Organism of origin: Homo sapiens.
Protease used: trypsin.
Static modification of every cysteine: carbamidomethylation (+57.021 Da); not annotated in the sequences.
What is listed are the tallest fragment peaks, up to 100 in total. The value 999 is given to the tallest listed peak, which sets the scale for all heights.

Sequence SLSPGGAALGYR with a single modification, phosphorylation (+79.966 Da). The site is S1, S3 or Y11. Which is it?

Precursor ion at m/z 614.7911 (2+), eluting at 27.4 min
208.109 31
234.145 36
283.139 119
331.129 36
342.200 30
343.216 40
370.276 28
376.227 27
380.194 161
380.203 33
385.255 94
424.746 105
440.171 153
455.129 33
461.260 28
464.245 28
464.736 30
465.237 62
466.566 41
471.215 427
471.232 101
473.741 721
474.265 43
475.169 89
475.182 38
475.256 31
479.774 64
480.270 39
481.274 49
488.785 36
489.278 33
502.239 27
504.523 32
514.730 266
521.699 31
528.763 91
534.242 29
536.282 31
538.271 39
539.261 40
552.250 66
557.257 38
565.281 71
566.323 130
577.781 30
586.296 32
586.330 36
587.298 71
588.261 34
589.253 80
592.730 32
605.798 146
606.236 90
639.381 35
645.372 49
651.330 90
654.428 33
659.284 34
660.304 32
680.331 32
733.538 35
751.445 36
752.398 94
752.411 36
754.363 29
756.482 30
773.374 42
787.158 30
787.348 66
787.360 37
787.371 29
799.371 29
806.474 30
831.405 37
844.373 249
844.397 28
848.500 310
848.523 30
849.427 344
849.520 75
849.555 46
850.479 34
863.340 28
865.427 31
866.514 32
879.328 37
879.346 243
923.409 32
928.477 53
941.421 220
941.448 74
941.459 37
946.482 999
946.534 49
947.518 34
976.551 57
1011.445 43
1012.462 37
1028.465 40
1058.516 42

Ion(s) y9(2+) at 471.215, y8 at 844.373 and y9 at 941.421: match for Y11, no match for S3. Supporting ion data: y9(2+) at 471.215, y10(2+) at 514.730 and y8 at 844.373. Fit: Y11, not S1. The residue carrying it is Y11: SLSPGGAALGY[Phospho]R.

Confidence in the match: 99%
Interpreted peaks: 471.215: y9(2+), 475.169: y3, 514.730: y10(2+), 588.261: y4, 659.284: y5, 787.348: y7, 844.373: y8, 941.421: y9, 1028.465: y10